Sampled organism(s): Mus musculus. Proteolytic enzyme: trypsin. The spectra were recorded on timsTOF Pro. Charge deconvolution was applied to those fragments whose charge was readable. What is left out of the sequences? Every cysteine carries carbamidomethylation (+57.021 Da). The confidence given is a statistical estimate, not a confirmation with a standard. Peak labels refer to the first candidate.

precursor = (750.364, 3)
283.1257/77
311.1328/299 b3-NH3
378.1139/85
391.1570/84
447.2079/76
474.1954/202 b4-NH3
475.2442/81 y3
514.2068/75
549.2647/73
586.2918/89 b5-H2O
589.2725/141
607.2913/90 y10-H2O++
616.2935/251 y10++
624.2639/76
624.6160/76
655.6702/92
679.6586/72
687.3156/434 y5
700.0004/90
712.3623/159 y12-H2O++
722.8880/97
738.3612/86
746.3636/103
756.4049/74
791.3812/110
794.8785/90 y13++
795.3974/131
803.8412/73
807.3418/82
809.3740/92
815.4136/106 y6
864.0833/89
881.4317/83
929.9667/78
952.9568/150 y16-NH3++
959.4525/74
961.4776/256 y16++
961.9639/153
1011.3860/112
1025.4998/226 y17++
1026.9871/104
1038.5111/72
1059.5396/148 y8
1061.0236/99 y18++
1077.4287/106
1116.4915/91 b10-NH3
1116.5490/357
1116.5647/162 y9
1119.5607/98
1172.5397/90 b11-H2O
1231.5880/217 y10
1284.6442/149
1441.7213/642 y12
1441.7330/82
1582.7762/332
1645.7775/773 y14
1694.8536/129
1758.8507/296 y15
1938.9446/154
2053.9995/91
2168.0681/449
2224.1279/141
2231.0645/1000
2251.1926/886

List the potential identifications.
{"QAQYLGM[Oxidation]PIN[Deamidated]GPFKPDHYR": 0.95}

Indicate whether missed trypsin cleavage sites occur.
No missed sites.

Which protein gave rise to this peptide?
Adenosylhomocysteinase (Ahcy, P50247), residues 413 to 431; the same sequence is also encoded elsewhere (other genes: 2).